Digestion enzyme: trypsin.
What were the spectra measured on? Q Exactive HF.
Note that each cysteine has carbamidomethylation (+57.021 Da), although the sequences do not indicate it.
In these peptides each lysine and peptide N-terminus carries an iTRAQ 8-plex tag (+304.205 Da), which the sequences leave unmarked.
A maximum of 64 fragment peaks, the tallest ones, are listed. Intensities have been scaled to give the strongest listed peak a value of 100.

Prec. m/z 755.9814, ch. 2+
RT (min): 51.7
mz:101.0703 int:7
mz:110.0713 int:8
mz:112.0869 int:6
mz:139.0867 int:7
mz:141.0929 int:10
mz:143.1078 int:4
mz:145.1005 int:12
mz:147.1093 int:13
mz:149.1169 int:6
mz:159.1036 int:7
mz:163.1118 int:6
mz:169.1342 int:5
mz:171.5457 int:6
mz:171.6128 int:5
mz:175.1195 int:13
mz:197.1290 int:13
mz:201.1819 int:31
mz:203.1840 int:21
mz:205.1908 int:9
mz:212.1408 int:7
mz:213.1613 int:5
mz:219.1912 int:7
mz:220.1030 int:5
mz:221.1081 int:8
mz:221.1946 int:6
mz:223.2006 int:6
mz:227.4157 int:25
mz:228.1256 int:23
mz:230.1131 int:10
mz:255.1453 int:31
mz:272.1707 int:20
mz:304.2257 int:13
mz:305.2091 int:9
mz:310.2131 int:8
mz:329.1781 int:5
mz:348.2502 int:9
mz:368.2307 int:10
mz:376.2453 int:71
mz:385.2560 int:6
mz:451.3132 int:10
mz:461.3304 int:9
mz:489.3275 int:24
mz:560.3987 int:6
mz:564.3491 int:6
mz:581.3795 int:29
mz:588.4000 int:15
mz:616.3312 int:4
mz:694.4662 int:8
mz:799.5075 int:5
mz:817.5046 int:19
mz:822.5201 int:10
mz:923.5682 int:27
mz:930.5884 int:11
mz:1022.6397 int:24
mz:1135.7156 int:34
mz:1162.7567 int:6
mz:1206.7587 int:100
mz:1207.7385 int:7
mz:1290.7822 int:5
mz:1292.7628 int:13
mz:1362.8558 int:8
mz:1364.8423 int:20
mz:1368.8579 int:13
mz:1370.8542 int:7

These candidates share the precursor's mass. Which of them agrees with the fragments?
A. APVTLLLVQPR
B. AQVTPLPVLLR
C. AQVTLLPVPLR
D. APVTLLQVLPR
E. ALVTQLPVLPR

E

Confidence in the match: 99%
Marked peaks: 101.0703 = imm Q, 112.0869 = imm R-NH3, 169.1342 = internal PV-CO, 175.1195 = y1, 197.1290 = internal PV, 213.1613 = internal LV, 230.1131 = internal TQ, 255.1453 = y2-NH3, 272.1707 = y2, 310.2131 = internal LPV, 348.2502 = a1, 368.2307 = y3-NH3, 376.2453 = b1, 385.2560 = y3, 461.3304 = a2, 489.3275 = b2, 560.3987 = a3, 564.3491 = y5-NH3, 581.3795 = y5, 588.4000 = b3, 694.4662 = y6, 799.5075 = b5-H2O, 817.5046 = b5, 822.5201 = y7, 923.5682 = y8, 930.5884 = b6, 1022.6397 = y9, 1135.7156 = y10